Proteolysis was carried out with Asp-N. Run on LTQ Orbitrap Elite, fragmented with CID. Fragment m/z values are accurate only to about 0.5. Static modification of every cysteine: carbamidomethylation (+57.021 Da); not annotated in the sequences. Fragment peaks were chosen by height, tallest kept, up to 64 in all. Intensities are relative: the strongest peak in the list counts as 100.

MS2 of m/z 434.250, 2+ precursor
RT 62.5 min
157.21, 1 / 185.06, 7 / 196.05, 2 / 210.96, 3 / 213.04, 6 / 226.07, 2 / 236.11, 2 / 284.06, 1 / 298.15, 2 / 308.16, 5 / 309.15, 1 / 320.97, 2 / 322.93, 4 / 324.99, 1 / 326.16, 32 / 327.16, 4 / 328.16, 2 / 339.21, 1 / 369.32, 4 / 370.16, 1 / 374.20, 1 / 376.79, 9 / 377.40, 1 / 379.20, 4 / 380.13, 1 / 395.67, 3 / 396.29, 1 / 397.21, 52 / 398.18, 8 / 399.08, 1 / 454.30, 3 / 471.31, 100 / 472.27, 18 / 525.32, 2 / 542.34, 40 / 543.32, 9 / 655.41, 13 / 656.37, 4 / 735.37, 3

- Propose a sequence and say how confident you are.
  1. DPLAPKLN (confidence 0.99)

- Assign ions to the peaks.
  {"y4": 471.31, "b4": 397.21, "y5": 542.34, "b3": 326.16, "y4 13C": 472.27, "y6": 655.41, "y5 13C": 543.32, "y7(2+)": 376.79, "b4 13C": 398.18, "a2": 185.06, "b2": 213.04, "b3-H2O": 308.16, "y6 13C": 656.37, "b4-H2O": 379.20, "y4-NH3": 454.30, "y3": 374.20, "b4-H2O 13C": 380.13}

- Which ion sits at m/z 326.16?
  The ion b3 accounts for m/z 326.16: the first 3 residues (DPL), charge 1+.